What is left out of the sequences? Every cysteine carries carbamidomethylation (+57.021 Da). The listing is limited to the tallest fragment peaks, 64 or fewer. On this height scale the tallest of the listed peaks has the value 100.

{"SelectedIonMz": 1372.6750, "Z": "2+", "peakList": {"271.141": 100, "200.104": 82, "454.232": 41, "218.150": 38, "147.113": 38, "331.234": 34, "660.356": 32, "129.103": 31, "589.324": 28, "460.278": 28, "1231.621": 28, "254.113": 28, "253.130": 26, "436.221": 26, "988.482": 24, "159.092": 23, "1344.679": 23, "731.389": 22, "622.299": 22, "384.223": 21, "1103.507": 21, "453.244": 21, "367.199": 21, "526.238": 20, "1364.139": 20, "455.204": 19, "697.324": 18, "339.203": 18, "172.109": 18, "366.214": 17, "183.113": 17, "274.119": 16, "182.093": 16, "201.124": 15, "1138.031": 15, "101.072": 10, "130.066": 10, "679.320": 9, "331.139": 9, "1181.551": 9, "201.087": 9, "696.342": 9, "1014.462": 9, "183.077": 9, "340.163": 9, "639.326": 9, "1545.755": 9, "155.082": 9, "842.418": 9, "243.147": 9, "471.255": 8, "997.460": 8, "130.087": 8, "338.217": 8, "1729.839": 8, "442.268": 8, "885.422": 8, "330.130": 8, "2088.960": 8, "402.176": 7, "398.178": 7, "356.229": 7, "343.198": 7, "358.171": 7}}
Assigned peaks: 101.07 = a1; 129.10 = y1-H2O; 130.09 = y1-NH3; 147.11 = y1; 159.09 = imm W; 172.11 = a2; 182.09 = b2-H2O; 183.08 = b2-NH3; 200.10 = b2; 201.09 = int AE; 201.12 = y2-NH3; 218.15 = y2; 243.15 = a3; 253.13 = b3-H2O; 254.11 = b3-NH3; 271.14 = b3; 274.12 = int SW; 330.13 = int AEE; 331.14 = int SWG; 331.23 = y3; 343.20 = int AALS; 356.23 = a4; 366.21 = b4-H2O; 367.20 = b4-NH3; 384.22 = b4; 402.18 = int SWGA; 442.27 = y4-H2O; 453.24 = b5-H2O; 454.23 = b5-NH3; 460.28 = y4; 471.26 = b5; 589.32 = y5; 639.33 = b6-H2O; 660.36 = y6; 696.34 = b7-H2O; 697.32 = b7-NH3; 731.39 = y7; 842.42 = y8-NH3; 988.48 = y9; 997.46 = b10-H2O; 1103.51 = y10; 1231.62 = y11; 1344.68 = y12; 1364.14 = precursor-NH3 2+; 1729.84 = y16
Top hit: QAALSWGATEGQAELKDEQAAEEIAK
Probability correct: 0.99
Other possibilities: nothing close
Modifications: none | Elemental formula: C117H186N32O44 | Theoretical neutral mass: 2743.3301 Da | Intensity explained: 80% | Cleavages seen: 16 of 25 | Protein: Hyaluronan/mRNA-binding protein domain-containing protein (NCU00225, Q7RZY6) | Location: 126-151 | Species: Neurospora crassa | Order not shown by the fragments: Q1-A2, W6-E10, G11-E14, E18-Q19

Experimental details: The sample originates from Neurospora crassa. Sample conditions: strain: FGSC 2489; genotype: wild type; medium: Vogel's salts, pre-grown on 2% sucrose; treatment: cellobiose; dose: 0.5%; time: 2 minute. Enzyme used for proteolysis: trypsin. Instrument of acquisition: Q Exactive.